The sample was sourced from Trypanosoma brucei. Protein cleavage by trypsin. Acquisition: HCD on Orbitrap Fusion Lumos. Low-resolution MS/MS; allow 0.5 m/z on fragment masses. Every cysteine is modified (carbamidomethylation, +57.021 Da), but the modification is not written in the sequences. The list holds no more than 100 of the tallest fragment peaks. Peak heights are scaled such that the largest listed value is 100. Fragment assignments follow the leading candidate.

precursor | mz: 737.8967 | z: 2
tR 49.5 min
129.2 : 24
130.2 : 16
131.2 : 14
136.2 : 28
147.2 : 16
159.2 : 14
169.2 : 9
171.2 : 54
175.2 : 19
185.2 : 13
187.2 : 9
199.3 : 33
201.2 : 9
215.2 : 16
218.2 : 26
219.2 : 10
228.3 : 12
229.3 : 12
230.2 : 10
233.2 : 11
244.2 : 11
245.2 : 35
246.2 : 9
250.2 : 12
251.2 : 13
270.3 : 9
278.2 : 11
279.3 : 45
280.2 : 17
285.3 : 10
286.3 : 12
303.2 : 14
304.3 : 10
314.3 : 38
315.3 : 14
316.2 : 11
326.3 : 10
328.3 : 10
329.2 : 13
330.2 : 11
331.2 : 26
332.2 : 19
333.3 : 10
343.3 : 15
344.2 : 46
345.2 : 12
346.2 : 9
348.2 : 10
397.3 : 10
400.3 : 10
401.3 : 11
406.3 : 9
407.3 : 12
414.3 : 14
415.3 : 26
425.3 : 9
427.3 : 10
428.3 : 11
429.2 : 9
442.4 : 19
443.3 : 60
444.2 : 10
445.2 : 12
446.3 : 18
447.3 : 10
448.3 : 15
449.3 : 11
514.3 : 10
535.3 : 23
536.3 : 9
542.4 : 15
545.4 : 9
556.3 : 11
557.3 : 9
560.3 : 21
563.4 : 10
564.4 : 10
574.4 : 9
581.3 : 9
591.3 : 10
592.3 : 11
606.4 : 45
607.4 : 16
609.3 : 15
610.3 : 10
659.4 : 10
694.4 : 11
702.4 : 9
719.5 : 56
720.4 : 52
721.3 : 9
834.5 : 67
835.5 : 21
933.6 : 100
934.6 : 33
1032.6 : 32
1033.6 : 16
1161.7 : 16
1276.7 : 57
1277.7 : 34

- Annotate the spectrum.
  [(175.2, "y1"), (448.3, "y4"), (535.3, "y5"), (606.4, "y6"), (719.5, "y7"), (834.5, "y8"), (933.6, "y9"), (1032.6, "y10"), (1161.7, "y11"), (1276.7, "y12"), (199.3, "b2"), (314.3, "b3"), (443.3, "b4"), (542.4, "b5"), (343.3, "y3-H2O"), (702.4, "y7-NH3"), (425.3, "b4-H2O"), (171.2, "a2"), (286.3, "a3"), (415.3, "a4"), (444.2, "b4 13C"), (536.3, "y5 13C"), (607.4, "y6 13C"), (835.5, "y8 13C"), (934.6, "y9 13C"), (1033.6, "y10 13C"), (1277.7, "y12 13C")]

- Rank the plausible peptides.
  VVDEVVDIASSSVR
Confidence in the match: 0.99

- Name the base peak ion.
  m/z 933.6 = y9; the last 9 residues (VDIASSSVR), charge 1+.

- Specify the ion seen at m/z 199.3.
  The identity of the m/z 199.3 peak is b2: the first 2 residues (VV), charge 1+.